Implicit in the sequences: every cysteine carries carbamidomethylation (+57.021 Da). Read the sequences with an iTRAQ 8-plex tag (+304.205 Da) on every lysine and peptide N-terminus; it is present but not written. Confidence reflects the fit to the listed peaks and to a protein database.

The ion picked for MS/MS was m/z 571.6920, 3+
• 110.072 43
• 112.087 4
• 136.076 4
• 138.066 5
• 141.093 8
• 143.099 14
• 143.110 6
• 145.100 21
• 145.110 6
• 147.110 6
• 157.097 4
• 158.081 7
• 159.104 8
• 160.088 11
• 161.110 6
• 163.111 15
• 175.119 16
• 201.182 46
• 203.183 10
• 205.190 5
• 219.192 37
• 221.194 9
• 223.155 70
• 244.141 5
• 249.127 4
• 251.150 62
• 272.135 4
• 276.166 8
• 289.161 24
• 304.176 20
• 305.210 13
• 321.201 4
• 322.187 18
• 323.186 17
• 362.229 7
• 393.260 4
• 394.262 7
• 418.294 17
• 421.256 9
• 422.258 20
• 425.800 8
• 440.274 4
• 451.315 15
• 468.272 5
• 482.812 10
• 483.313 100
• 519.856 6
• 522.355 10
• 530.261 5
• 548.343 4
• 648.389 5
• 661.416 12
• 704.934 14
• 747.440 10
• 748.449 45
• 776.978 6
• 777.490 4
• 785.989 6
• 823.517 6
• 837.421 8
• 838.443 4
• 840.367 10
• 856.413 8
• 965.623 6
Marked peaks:
451.315: y1 +K
522.355: y2 +A
748.449: y4 +PE
648.389: y6^2+ +KD
418.294: b1 +I
425.800: b2^2+ +K
965.623: b3 +D
483.313: b3^2+
305.210: intact tag
Candidates, best first: {"IKDPEAK": "95%"}
Molecular formula: C56[13C]21H133N18[15N]3O21
Precursor error: -3.4 ppm
Explained intensity: 24%
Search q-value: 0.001
Measured neutral mass: 1712.054 Da
Order not shown by the fragments: P4-E5

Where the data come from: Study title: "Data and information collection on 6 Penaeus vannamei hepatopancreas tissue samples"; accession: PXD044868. Taxon: Penaeus vannamei. Conditions of this sample: material: hepatopancreas; treatment: white spot syndrome virus infection; time: 12 h post infection. The digesting enzyme was trypsin. Data were collected on Q Exactive HF.